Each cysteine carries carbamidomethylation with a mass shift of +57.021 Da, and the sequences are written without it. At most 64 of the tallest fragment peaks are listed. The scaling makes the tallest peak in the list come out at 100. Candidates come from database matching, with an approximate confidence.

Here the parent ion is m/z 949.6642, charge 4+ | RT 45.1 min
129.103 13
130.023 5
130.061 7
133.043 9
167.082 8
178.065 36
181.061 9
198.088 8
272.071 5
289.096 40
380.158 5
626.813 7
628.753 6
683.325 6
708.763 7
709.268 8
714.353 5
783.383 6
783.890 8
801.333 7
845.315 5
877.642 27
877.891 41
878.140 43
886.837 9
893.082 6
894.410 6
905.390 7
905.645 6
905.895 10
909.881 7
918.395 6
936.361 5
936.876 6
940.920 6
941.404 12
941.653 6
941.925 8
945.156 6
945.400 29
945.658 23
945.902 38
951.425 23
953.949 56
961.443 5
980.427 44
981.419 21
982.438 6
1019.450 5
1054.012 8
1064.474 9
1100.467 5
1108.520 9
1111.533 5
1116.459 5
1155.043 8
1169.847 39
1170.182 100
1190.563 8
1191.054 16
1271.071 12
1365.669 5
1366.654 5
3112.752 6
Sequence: CQPGYHGDGFHCASDTVPEDSISGLKPCEYQQR, fairly confident
Modified residues: only the fixed ones | Elemental formula: C159H235N47O56S3 | Calculated monoisotopic mass: 3794.6148 Da | Precursor error: +3.4 ppm | Intensity explained: 68% | Cleavages seen: 12 of 32 | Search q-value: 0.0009 | Precursor neutral mass: 3794.628 Da
What each peak is:
129.103 13 ?
130.023 5 ?
130.061 7 ?
133.043 9 a1
167.082 8 ?
178.065 36 ?
181.061 9 ?
198.088 8 ?
272.071 5 b2-NH3
289.096 40 b2
380.158 5 ?
626.813 7 ?
628.753 6 b11(2+)
683.325 6 y11(2+)
708.763 7 b12(2+)
709.268 8 b12(2+)+i
714.353 5 ?
783.383 6 y13(2+)
783.890 8 y13(2+)+i
801.333 7 ?
845.315 5 b15(2+)
877.642 27 y31(4+)
877.891 41 y31(4+)+i
878.140 43 y31(4+)+2i
886.837 9 b16-H2O(2+)
893.082 6 y23(3+)
894.410 6 ?
905.390 7 ?
905.645 6 ?
905.895 10 ?
909.881 7 ?
918.395 6 ?
936.361 5 b17-H2O(2+)
936.876 6 ?
940.920 6 ?
941.404 12 ?
941.653 6 ?
941.925 8 ?
945.156 6 prec-H2O(4+)
945.400 29 prec-NH3(4+)
945.658 23 prec-NH3(4+)+i
945.902 38 prec-NH3(4+)+2i
951.425 23 ?
953.949 56 y16(2+)
961.443 5 ?
980.427 44 y7
981.419 21 ?
982.438 6 ?
1019.450 5 ?
1054.012 8 y18(2+)
1064.474 9 ?
1100.467 5 ?
1108.520 9 y8
1111.533 5 y19(2+)
1116.459 5 ?
1155.043 8 y20(2+)
1169.847 39 y31(3+)
1170.182 100 y31(3+)+i
1190.563 8 y21(2+)
1191.054 16 y21(2+)+i
1271.071 12 ?
1365.669 5 y11
1366.654 5 ?
3112.752 6 ?

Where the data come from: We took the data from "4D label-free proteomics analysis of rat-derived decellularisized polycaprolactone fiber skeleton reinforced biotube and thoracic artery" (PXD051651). Organism(s): Rattus norvegicus. The digest was prepared with trypsin. Spectra were recorded on Orbitrap Fusion using HCD fragmentation.